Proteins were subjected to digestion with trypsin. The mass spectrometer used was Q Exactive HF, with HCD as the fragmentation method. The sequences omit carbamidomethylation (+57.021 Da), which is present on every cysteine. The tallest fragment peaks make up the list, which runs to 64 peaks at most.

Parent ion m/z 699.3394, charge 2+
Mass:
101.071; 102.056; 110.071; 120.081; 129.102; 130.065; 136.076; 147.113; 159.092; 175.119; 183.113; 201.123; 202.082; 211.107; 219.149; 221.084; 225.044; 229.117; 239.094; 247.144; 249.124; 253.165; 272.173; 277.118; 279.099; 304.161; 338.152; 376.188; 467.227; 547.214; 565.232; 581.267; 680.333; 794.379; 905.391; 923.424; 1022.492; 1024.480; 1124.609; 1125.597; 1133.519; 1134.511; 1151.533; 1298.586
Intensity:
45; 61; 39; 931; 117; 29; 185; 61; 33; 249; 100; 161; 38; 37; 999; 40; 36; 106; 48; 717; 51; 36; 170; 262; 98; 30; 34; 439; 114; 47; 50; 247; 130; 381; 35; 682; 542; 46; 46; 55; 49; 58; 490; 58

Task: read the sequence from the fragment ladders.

The precursor's neutral mass is 1396.664 Da, given m/z 699.3394 and charge 2+.

Here is the y series, read from the C-terminus and starting from water plus a proton (19.018):
y1 175.119: +156.101 = R
y2 304.161: +129.042 = E
y3 467.227: +163.066 = Y
y4 581.267: +114.040 = N
y5 680.333: +99.066 = V
y6 794.379: +114.046 = N
y7 923.424: +129.045 = E
y8 1022.492: +99.068 = V
y9 1151.533: +129.041 = E
y10 1298.586: +147.053 = F
What is left from the last y ion to MH+: 99.09 = V

In the b series, reading runs from the N-terminus and begins at a proton (1.007):
b2 247.144: +246.137 = maybe F + V; order not shown
b3 376.188: +129.044 = E

The match is the peptide VFEVENVNYER. Its calculated mass is 1396.662 Da.

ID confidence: 0.99
Ion assignments: 102.056 (imm E), 120.081 (imm F), 136.076 (imm Y), 175.119 (y1+), 201.123 (int(EV-CO)), 211.107 (int(EV-H2O)), 219.149 (a2+), 229.117 (int(EV)), 247.144 (b2+), 249.124 (int(FE-CO)), 277.118 (int(FE)), 304.161 (y2+), 376.188 (b3+), 467.227 (y3+), 581.267 (y4+), 680.333 (y5+), 794.379 (y6+), 923.424 (y7+), 1022.492 (y8+), 1133.519 (y9-H2O+), 1134.511 (y9-NH3+), 1151.533 (y9+), 1298.586 (y10+)